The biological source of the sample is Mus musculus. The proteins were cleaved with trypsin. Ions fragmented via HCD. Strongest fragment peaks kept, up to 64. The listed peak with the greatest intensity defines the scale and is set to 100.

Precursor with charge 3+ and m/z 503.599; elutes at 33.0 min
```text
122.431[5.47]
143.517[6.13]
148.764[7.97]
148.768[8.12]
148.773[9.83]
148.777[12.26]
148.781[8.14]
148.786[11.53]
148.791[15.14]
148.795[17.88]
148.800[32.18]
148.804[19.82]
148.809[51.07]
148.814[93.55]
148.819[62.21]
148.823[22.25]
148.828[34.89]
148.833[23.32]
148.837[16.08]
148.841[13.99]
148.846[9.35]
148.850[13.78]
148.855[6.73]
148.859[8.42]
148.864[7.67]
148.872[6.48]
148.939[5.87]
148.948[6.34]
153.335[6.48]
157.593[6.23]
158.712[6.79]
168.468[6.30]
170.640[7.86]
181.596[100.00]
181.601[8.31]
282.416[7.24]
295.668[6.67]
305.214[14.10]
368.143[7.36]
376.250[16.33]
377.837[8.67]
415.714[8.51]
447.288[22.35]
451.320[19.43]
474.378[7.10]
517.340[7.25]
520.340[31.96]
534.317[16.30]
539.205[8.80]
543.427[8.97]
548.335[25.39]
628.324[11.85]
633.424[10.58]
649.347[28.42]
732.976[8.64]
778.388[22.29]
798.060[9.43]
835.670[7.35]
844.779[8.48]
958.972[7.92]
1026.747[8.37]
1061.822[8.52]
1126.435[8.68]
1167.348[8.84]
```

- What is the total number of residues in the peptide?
  8 residues long.

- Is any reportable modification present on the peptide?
  Yes; a TMTpro tag on the N-terminus, phosphorylation on S7 and a TMTpro tag on K8.

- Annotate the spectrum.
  {"305.214": "tag ion", "376.250": "b1", "447.288": "b2", "451.320": "y1", "520.340": "y2-H3PO4", "534.317": "b3", "633.424": "y3-H3PO4", "649.347": "b4", "778.388": "b5"}

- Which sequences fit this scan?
  (tmtpro)-AASDELS(ph)K(tmtpro) (99%)

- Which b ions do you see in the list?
  b1, b2, b3, b4 and b5.

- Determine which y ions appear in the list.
  y1.

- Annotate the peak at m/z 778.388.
  Assignment for m/z 778.388: b5, i.e. the first 5 residues (AASDE), charge 1+.